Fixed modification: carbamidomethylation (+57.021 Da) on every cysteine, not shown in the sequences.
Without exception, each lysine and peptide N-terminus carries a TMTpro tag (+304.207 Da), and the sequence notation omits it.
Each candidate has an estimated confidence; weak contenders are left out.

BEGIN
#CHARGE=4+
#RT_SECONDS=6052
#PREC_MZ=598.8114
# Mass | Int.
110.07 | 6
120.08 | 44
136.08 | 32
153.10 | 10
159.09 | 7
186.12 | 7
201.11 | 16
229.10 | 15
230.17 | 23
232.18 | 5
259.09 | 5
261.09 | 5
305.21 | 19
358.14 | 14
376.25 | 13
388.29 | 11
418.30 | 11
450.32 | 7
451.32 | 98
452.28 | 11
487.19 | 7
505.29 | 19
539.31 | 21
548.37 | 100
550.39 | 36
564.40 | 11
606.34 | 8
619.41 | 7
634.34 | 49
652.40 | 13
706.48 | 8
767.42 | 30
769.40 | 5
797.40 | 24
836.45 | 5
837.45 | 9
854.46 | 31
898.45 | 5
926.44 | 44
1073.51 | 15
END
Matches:
1) AEEYEFLTPMEEAPK, high
Theoretical neutral mass: 2391.2165 Da
Precursor mass error: -0.0 ppm
Backbone bonds with an ion: 9 of 14
Neutral mass: 2391.216 Da
Fragment annotation: immonium F = 120.08, immonium Y = 136.08, internal PM-CO = 201.11, internal PM = 229.10, internal EE = 259.09, internal ME = 261.09, tag ion = 305.21, internal PME = 358.14, b1 = 376.25, y1 = 451.32, internal PMEE = 487.19, b2 = 505.29, y2 = 548.37, a3 = 606.34, y3 = 619.41, b3 = 634.34, a4 = 769.40, b4 = 797.40, a5 = 898.45, b5 = 926.44, b6 = 1073.51
Probably co-isolated: FSIDSMTGVVK, charge 3, m/z 598.01; its peaks: b2 = 539.31, y2 = 550.39, b3 = 652.40, y4 = 706.48, b4 = 767.42, b5 = 854.46

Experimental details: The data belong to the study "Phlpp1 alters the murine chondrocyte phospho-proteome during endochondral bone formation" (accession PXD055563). Organism: Mus musculus. Protein digestion was performed with trypsin. The peptides were measured on Orbitrap Fusion Lumos.